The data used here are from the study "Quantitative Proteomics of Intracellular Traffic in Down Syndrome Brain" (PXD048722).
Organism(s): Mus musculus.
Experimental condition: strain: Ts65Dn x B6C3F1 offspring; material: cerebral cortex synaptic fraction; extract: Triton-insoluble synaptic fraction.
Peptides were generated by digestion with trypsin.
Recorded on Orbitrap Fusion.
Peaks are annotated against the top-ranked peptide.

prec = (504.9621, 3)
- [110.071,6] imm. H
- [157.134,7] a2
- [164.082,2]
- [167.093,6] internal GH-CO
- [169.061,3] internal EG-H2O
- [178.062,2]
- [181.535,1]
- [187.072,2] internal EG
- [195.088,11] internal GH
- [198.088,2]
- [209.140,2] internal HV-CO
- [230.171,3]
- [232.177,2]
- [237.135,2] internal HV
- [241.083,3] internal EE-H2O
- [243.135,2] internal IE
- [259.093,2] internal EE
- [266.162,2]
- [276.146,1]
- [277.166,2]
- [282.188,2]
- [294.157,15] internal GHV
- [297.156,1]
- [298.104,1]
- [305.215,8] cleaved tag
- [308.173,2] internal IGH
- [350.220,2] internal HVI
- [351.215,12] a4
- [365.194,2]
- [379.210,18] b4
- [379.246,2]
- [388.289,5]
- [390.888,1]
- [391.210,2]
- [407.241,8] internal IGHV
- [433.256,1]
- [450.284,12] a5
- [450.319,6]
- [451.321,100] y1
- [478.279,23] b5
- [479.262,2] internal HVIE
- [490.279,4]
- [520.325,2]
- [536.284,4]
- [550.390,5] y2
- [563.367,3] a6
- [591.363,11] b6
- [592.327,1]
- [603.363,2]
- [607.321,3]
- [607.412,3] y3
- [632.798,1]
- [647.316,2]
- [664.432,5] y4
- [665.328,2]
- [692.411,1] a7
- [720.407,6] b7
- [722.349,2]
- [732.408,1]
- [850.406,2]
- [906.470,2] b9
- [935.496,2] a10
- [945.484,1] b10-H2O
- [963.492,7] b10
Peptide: AIGHVIEEGGVK[+304.2071]
Confidence: 0.99
Elemental formula: C61[13C]7H114N16[15N]2O20 | Calculated monoisotopic mass: 1511.8632 Da | Precursor mass error: +0.8 ppm | Intensity explained: 81% | Bond coverage: 8 of 11 | Source protein: Neuronal-specific septin-3 (Septin3, Q9Z1S5) | Residues: 107-118 | Neutral mass: 1511.864 Da